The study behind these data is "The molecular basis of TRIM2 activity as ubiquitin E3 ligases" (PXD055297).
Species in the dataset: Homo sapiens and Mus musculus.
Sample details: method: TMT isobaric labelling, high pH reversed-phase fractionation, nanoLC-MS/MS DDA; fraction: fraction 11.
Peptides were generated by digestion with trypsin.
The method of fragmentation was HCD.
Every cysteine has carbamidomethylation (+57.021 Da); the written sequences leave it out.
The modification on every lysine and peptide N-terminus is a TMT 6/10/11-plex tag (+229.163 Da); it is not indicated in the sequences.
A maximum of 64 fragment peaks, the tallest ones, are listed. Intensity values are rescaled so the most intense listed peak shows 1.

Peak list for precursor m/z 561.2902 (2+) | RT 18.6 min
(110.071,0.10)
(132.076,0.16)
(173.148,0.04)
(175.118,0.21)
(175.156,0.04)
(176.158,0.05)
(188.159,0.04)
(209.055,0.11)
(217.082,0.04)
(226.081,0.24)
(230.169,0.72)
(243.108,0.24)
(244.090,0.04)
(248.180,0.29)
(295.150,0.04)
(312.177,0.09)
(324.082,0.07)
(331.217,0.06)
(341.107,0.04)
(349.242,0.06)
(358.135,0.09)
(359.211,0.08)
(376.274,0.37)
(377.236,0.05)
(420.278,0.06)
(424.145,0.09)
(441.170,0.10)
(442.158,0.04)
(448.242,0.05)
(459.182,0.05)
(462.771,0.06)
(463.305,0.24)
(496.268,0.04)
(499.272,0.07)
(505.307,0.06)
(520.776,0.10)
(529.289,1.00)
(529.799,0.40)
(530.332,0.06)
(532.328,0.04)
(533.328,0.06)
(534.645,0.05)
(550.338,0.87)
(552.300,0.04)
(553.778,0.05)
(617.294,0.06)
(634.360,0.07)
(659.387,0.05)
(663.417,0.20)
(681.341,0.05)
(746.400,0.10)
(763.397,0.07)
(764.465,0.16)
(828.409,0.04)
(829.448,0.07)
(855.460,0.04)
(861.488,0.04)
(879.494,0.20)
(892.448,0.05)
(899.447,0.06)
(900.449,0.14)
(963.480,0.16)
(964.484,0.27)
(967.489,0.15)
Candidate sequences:
1. FQTGM(ox)HR | 90%
Mods: oxidation on M5 | Precursor mass error: +0.7 ppm | Share of listed intensity explained: 29% | Bond coverage: 4 of 6 | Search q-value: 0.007 | Precursor neutral mass: 1120.566 Da | Residues the ladder does not order: T3-M5
Assignments:
110.071  H immonium
175.118  y1
230.169  intact tag
295.150  y2-NH3
312.177  y2
349.242  a1
377.236  b1
505.307  b2
529.289  p-CH4SO++
617.294  y5
681.341  y6-CH4SO
746.400  b5-CH4SO